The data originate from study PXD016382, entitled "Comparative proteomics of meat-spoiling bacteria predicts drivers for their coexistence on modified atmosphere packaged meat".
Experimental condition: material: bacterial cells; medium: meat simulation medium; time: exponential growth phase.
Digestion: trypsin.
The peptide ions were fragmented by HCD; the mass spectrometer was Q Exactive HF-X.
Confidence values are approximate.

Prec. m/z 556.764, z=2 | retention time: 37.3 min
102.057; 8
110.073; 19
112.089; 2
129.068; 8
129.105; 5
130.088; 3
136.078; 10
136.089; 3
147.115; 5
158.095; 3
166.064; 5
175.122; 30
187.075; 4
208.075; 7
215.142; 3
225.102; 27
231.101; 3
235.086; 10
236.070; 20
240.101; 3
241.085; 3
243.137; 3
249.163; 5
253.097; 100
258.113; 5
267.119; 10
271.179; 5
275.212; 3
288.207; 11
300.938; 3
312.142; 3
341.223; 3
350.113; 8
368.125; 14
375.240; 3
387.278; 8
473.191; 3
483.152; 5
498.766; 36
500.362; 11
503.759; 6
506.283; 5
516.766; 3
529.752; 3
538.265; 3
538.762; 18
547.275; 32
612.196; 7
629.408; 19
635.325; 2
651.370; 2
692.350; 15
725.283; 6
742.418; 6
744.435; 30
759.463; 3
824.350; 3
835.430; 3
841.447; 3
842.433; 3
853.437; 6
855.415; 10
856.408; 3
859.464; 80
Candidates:
- AGEYGEMSIR	99%
Molecular formula: C46H73N13O17S
Calculated monoisotopic mass: 1111.4968 Da
Cleavages seen: 8 of 9
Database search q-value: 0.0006
Species: Carnobacterium divergens
Stretches of unproven order: A1-G2
Peaks accounted for:
| m/z | ion |
|---|---|
| 175.12 | y1 |
| 692.35 | y6 |
| 288.21 | y2 |
| 136.08 | immonium Y |
| 855.42 | y7 |
| 129.07 | b2 |
| 102.06 | immonium E |
| 271.18 | y2-17 |
| 506.28 | y4 |
| 258.11 | b3 |
| 375.24 | y3 |
| 240.10 | b3-18 |
| 158.10 | y1-17 |
| 112.09 | immonium R-17 |
| 635.33 | y5 |
Another precursor seems to contribute: DHDDELVLR (2+, m/z 556.28): b2 253.10, b3 368.13, y3 387.28, b4 483.15, y4 500.36, b5 612.20, y5 629.41, b6 725.28, y6 744.44, b7 824.35, y7 859.46